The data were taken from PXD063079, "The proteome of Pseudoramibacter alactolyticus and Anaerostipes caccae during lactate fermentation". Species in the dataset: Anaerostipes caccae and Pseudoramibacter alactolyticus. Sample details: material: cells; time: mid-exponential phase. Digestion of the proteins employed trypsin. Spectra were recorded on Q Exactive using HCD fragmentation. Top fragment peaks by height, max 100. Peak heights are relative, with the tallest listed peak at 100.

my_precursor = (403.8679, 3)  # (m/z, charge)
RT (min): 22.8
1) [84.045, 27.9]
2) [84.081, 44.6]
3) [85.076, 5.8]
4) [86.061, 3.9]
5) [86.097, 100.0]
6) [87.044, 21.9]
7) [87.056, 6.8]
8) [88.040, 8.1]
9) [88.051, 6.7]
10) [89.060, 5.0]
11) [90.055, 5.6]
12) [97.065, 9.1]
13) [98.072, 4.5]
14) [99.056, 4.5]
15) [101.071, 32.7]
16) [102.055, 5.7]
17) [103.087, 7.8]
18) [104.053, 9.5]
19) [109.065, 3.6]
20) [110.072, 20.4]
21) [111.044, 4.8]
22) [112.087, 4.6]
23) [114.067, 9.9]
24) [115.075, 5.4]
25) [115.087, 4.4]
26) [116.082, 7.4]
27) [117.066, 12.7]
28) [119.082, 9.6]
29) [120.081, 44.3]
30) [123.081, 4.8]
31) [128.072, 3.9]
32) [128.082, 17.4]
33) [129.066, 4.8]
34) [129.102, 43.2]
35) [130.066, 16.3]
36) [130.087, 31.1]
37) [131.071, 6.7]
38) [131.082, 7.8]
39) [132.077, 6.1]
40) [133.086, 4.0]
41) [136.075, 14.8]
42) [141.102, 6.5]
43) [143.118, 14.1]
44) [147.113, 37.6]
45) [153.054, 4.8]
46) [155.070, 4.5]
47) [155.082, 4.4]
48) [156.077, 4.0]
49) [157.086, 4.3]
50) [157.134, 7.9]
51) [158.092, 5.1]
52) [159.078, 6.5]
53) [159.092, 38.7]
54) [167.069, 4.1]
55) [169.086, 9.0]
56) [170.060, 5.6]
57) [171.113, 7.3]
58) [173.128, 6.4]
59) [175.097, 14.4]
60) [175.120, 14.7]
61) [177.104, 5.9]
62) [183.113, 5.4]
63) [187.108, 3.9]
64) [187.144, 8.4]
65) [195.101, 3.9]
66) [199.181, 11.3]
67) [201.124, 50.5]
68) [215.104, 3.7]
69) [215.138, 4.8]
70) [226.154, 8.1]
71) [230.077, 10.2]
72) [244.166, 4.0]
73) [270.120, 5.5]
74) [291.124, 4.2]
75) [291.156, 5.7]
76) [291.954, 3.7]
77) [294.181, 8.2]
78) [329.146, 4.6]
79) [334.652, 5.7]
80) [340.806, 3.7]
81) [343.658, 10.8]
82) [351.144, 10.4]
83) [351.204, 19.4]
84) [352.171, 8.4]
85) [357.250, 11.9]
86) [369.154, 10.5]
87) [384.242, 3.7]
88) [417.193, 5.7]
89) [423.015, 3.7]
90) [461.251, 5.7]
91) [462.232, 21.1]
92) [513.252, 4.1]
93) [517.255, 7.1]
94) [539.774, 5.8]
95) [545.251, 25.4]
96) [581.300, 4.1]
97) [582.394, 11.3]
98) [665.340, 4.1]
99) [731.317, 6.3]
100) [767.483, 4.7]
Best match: MREQWQGFK
Assignment confidence: very strong
Modified residues: none; Bonds covered: 6 of 8; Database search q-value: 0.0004; Protein: Formate acetyltransferase (pflB, E6MHQ6); Position in protein: 1-9; Measured neutral mass: 1208.582 Da; Order not shown by the fragments: R2-E3, W5-Q6
Peak labels: immonium E-18 84.045 | immonium K-17 84.081 | immonium Q 101.071 | immonium E 102.055 | immonium M 104.053 | immonium R-17 112.087 | immonium F 120.081 | y_1-18 129.102 | y_1-17 130.087 | y_1 147.113 | immonium W 159.092 | y_2 294.181 | y_3 351.204 | b_3 417.193 | y_4-18 461.251 | y_4-17 462.232 | a_4 517.255 | y_8(2+) 539.774 | b_4 545.251 | y_5 665.340